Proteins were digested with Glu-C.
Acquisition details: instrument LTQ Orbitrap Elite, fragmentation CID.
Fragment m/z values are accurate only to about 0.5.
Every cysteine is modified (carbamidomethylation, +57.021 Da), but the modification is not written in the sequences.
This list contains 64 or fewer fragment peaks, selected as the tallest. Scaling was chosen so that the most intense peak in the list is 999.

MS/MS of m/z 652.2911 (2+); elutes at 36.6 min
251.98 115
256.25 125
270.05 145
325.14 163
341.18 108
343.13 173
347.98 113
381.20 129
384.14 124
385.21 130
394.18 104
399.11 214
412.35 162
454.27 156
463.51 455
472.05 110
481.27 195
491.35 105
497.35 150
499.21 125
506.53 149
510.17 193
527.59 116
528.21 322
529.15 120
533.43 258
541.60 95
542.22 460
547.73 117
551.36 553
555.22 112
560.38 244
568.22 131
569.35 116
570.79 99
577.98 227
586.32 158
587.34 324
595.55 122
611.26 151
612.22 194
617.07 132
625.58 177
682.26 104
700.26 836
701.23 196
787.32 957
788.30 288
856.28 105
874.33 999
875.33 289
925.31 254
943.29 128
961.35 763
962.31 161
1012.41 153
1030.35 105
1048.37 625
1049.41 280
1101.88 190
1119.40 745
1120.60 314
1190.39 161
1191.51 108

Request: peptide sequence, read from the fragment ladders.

Since the precursor at m/z 652.2911 has charge 2+, its neutral mass is 1302.568 Da.

The y series is read from the C-terminus and starts from water plus a proton (19.018):
y2 270.05: +251.03 = perhaps H + N (order unknown)
y3 399.11: +129.06 = E
y4 528.21: +129.10 = E
y6 700.26: +172.05 = perhaps A + T, or D + G (order unknown)
y7 787.32: +87.06 = S
y8 874.33: +87.01 = S
y9 961.35: +87.02 = S
y10 1048.37: +87.02 = S
y11 1119.40: +71.03 = A
y12 1190.39: +70.99 = A
MH+ exceeds the last y ion by 113.18, corresponding to L/I

b series from the N-terminal end, starting value H+ (1.007):
b 256.25: +255.24 = perhaps R + V (order unknown)
b 343.13: +86.88 = S

Reading, N- to C-terminus: LAASSSS[172.05 Da]EE[251.03 Da] (unresolved stretches are given as masses). Any L could be I.

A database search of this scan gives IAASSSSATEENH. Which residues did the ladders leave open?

AT weighs 172.085, for the gap of 172.05.
NH weighs 251.102, for the gap of 251.03.
Peptide mass: 1302.569 Da (calculated).

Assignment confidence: 99%
Fragment assignments: y8 874.33; y7 787.32; y6 700.26; y9 961.35; y11 1119.40; y10 1048.37; y11-H2O++ 551.36; y4 528.21; y11 13C 1120.60; y8 13C 875.33; y7 13C 788.30; y10 13C 1049.41; y11++ 560.38; y3 399.11; y6 13C 701.23; y9++ 481.27; y5-NH3 612.22; y4-H2O 510.17; b4 343.13; b4-H2O 325.14; y12 1190.39; y9 13C 962.31; b7-H2O 586.32; y5-H2O 611.26; y2 270.05; b3 256.25; b6-H2O 499.21; y4 13C 529.15; y12 13C 1191.51; y8-H2O 856.28; y10-H2O 1030.35; y7++ 394.18; y6-H2O 682.26